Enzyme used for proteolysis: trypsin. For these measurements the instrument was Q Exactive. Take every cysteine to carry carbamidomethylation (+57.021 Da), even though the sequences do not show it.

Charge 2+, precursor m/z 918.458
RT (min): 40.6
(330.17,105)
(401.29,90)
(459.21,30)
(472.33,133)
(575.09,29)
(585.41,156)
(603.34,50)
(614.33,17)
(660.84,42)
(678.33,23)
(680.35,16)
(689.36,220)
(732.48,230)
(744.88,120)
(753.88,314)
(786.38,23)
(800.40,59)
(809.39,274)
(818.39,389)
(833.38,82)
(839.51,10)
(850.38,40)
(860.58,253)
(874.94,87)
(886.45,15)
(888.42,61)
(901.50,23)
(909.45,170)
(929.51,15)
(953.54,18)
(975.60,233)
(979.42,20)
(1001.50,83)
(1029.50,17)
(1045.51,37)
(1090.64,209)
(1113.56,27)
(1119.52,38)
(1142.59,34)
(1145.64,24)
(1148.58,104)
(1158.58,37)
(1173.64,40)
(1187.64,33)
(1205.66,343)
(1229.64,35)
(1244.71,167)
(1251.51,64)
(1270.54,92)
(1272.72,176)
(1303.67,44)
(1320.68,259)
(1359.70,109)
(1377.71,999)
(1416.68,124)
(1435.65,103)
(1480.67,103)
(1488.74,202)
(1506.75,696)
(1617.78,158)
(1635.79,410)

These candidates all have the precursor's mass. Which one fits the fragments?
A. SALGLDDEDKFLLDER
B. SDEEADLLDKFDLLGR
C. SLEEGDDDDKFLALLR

The answer is C.

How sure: 99%
Identified fragments: 330.17 -> b3, 401.29 -> y3, 459.21 -> b4, 472.33 -> y4, 585.41 -> y5, 603.34 -> y10 2+, 660.84 -> y11 2+, 680.35 -> y12-H2O 2+, 689.36 -> y12 2+, 732.48 -> y6, 744.88 -> y13-H2O 2+, 753.88 -> y13 2+, 809.39 -> y14-H2O 2+, 818.39 -> y14 2+, 860.58 -> y7, 874.94 -> y15 2+, 909.45 -> prec-H2O 2+, 975.60 -> y8, 1090.64 -> y9, 1187.64 -> y10-H2O, 1205.66 -> y10, 1251.51 -> b11, 1303.67 -> y11-NH3, 1320.68 -> y11, 1359.70 -> y12-H2O, 1377.71 -> y12, 1435.65 -> b13, 1488.74 -> y13-H2O, 1506.75 -> y13, 1617.78 -> y14-H2O, 1635.79 -> y14